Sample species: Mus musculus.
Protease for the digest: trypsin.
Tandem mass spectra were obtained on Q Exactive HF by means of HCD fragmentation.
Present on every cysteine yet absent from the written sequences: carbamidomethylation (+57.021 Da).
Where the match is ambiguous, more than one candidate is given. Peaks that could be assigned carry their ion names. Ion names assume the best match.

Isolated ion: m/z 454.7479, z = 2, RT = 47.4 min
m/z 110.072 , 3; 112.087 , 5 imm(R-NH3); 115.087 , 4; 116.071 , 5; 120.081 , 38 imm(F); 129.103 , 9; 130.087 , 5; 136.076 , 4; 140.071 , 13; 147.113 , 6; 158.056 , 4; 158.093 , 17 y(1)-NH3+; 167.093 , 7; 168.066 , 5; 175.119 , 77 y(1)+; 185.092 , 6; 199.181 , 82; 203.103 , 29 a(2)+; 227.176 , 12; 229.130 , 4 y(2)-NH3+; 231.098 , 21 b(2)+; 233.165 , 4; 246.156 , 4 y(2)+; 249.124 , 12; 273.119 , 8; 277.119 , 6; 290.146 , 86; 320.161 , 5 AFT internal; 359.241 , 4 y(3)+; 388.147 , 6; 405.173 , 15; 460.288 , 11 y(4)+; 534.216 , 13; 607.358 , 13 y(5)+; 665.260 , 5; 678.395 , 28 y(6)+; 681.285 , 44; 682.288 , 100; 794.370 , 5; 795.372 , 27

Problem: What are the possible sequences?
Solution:
* TEAFTIAR (0.99)
Likely also present: IIFEDDR (2+), giving b(2)+ 227.18, y(2)+ 290.15, y(3)+ 405.17, y(4)+ 534.22, y(5)+ 681.29, y(6)+ 794.37